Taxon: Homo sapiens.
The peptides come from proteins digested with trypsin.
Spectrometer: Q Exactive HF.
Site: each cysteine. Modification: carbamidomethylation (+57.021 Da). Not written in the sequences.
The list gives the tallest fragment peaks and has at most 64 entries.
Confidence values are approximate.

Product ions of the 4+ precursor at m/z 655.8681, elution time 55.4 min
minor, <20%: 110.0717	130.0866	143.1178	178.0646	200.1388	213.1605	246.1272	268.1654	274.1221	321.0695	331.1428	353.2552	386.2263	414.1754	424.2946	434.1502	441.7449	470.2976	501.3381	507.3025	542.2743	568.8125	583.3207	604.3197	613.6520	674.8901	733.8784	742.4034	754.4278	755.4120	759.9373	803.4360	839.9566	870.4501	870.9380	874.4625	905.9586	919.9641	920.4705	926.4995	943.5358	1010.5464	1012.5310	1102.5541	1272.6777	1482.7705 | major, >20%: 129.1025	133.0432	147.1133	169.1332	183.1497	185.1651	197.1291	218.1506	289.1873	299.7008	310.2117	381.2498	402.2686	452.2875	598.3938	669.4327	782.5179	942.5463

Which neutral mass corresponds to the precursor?
2619.443 Da; that is (m/z − 1.00728) times 4.

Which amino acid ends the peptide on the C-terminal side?
Lysine, K.

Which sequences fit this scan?
VLKEFHQAGKPIGLCCIAPVLAAK (very high, 99%)

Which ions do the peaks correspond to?
y1 147.1133
y2 218.1506
y3 289.1873
y4 402.2686
y5 501.3381
y6 598.3938
y6^2+ 299.7008
y7 669.4327
y8 782.5179
y9 942.5463
y12 1272.6777
y22^3+ 803.4360
b2 213.1605
b4 470.2976
b6 754.4278
b7^2+ 441.7449
b9 1010.5464
b12^2+ 674.8901
b14^2+ 759.9373
b15^2+ 839.9566
b16^2+ 919.9641
b16^3+ 613.6520
y1-18 129.1025
y1-17 130.0866
y2-18 200.1388
b4-18 452.2875
a2 185.1651
int. PV-28 169.1332
int. PV 197.1291
int. LC-28 246.1272
int. PIG 268.1654
int. LC 274.1221
int. PVL 310.2117
int. CC 321.0695
int. GLC 331.1428
int. PIGL 381.2498
int. EFH 414.1754
int. LCC 434.1502
int. KEFH 542.2743
H immonium 110.0717
C(cam) immonium 133.0432